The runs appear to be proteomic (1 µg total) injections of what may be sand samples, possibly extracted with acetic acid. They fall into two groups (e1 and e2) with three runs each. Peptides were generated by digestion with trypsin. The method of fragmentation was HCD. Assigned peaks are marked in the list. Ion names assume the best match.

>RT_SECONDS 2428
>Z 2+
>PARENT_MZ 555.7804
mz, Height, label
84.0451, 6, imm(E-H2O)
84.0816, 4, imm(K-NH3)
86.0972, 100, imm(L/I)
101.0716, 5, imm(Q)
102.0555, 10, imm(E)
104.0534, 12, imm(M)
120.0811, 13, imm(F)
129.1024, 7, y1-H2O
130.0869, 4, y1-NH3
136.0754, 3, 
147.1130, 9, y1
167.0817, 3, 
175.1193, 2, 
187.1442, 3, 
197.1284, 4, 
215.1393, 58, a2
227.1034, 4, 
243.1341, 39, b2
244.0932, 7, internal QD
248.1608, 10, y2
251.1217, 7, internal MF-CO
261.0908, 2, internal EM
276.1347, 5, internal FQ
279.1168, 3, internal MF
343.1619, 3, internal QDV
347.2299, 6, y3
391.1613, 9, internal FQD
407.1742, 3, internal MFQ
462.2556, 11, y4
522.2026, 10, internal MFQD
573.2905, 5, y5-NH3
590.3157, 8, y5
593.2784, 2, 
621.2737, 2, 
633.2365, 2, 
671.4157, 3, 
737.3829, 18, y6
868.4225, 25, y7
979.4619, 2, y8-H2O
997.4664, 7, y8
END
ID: LEMFQDVTK
Posterior probability: 99%
Molecular formula: C49H79N11O16S; Theoretical neutral mass: 1109.5427 Da; Precursor error: +3.2 ppm; Share of listed intensity explained: 94%; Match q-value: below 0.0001; Order not fixed by the main ion series: none